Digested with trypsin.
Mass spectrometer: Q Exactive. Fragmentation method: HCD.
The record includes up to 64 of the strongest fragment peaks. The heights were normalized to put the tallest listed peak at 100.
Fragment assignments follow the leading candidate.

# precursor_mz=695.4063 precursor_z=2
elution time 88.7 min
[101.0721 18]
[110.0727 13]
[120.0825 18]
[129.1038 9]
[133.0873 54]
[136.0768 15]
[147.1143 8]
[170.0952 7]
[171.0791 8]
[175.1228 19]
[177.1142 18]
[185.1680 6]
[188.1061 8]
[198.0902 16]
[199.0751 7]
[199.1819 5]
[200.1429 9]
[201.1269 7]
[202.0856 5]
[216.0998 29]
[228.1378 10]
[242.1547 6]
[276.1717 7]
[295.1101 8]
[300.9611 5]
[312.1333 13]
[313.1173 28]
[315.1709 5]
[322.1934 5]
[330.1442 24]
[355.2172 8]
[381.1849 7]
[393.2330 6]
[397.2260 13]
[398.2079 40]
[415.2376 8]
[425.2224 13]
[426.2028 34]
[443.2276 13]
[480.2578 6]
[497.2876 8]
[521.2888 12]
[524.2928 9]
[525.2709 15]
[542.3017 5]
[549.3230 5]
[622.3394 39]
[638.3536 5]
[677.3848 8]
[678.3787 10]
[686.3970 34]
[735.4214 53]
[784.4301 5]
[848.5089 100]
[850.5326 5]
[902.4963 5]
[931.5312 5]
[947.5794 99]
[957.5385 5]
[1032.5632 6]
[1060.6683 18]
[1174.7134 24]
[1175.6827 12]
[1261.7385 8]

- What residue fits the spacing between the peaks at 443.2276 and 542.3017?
  Taking the difference yields 99.0741, in agreement with valine (V), residue mass 99.0684.

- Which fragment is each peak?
  175.1228	y1
322.1934	y2
393.2330	y3
521.2888	y4
622.3394	y5
735.4214	y6
848.5089	y7
947.5794	y8
1060.6683	y9
1174.7134	y10
1261.7385	y11
216.0998	b2
330.1442	b3
443.2276	b4
542.3017	b5
198.0902	b2-18
199.0751	b2-17
312.1333	b3-18
313.1173	b3-17
425.2224	b4-18
426.2028	b4-17
524.2928	b5-18
525.2709	b5-17
638.3536	b6-17
101.0721	a1
188.1061	a2
415.2376	a4
686.3970	precursor-18^2
200.1429	int NI-28
202.0856	int SN
228.1378	int NI
315.1709	int SNI
120.0825	immonium F

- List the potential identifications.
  {"QSNIVLLTQAFR": "99%"}

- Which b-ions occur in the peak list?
  b2, b3, b4 and b5.

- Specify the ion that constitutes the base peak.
  The ion y7 accounts for m/z 848.5089: the last 7 residues (LLTQAFR), charge 1+.

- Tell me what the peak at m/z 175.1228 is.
  m/z: 175.1228 | Ion: y1 | Description: the last residue (R), charge 1+